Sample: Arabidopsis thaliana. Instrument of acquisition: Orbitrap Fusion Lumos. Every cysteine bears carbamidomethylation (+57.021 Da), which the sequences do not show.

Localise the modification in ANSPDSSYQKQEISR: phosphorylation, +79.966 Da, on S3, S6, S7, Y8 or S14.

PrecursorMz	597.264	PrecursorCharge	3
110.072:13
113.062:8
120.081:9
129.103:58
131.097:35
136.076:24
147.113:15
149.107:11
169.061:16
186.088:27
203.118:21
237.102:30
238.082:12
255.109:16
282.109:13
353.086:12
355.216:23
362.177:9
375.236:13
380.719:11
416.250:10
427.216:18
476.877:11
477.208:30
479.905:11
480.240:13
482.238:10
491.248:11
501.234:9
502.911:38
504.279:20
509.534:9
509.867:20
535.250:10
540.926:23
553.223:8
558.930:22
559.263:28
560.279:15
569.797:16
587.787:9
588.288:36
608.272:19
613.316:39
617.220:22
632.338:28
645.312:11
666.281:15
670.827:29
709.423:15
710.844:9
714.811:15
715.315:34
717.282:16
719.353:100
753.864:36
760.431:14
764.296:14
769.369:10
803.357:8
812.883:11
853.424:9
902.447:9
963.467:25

y10^2 at 613.316, y11^2 at 670.827 and y12^2 at 719.353 will fit S3 but will not fit S6. y10^2 at 613.316, y11^2 at 670.827 and y12^2 at 719.353: consistent with S3, not with S7. There is a fit between y10^2 at 613.316, y11^2 at 670.827 and y12^2 at 719.353 and S3, and none between y10^2 at 613.316, y11^2 at 670.827 and y12^2 at 719.353 and Y8. The modification is located at S3, i.e. ANS(+79.97)PDSSYQKQEISR.

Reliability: very strong
Peak assignments: {"136.076": "immonium Y", "169.061": "b2-NH3", "186.088": "b2", "255.109": "b3-H3PO4", "353.086": "b3", "375.236": "y3", "380.719": "y6^2", "479.905": "y12^3", "480.240": "y12^3 isotope", "504.279": "y4", "569.797": "y9^2", "613.316": "y10^2", "632.338": "y5", "670.827": "y11^2", "710.844": "y12-NH3^2", "719.353": "y12^2", "753.864": "y13-H3PO4^2", "760.431": "y6"}